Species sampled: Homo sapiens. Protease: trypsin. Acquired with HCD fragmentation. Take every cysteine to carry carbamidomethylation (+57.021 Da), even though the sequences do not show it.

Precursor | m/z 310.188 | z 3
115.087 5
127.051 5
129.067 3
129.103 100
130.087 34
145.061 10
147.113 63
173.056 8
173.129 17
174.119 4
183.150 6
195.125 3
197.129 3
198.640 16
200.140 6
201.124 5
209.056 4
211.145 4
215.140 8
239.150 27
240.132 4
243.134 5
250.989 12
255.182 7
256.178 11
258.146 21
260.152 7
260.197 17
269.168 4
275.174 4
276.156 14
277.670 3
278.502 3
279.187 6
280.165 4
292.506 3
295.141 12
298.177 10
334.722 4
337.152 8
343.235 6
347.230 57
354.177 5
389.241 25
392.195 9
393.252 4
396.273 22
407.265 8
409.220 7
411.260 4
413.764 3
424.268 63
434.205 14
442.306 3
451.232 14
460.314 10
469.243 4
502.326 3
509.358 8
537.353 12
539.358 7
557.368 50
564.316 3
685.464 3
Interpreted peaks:
* 147.113 = y1
* 260.197 = y2
* 347.230 = y3
* 174.119 = y3++
* 460.314 = y4
* 557.368 = y5
* 279.187 = y5++
* 685.464 = y6
* 343.235 = y6++
* 407.265 = y8++
* 173.056 = b2
* 469.243 = b5
* 129.103 = y1-H2O
* 130.087 = y1-NH3
* 442.306 = y4-H2O
* 539.358 = y5-H2O
* 334.722 = y6-NH3++
* 354.177 = b4-H2O
* 451.232 = b5-H2O
* 564.316 = b6-H2O
* 145.061 = a2
* 280.165 = PLS-H2O internal
* 298.177 = PLS internal
* 411.260 = PLSL internal
Ranking:
* DGAKPLSLK (99%)
Mods: none; Calculated monoisotopic mass: 927.5389 Da; Bonds covered: 8 of 8; Protein match: Zinc finger C3H1 domain-containing protein (ZFC3H1, O60293); Taxon: Homo sapiens; Order not fixed by the main ion series: none